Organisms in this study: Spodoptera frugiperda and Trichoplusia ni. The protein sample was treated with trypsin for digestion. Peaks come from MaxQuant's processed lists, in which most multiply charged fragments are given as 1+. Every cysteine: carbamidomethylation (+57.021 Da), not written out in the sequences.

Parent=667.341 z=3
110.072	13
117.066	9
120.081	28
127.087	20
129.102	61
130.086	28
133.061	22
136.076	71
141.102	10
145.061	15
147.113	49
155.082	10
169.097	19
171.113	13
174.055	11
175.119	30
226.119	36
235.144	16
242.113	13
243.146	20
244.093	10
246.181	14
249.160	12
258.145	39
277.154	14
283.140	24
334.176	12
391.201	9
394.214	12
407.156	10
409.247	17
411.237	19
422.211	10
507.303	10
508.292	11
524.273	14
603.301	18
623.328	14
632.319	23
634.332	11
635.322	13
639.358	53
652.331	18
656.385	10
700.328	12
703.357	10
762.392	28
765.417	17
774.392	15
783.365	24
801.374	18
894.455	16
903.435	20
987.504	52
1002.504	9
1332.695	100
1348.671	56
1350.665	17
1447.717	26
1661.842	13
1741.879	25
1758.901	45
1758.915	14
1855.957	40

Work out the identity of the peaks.
y1	147.113
y2	246.181
y3	409.247
y4	524.273
y6	765.417
y7	894.455
y14	1661.842
y15	1758.901
y16	1855.957
b2	145.061
b3	242.113
y1-18	129.102
y1-17	130.086
y15-17	1741.879
b7-18	634.332
a2	117.066
int PAN	283.140
int QDY	407.156
int PANK	411.237
imm Y	136.076

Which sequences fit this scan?
SGPPANKPTQQEIQDYVK (prob. 99%)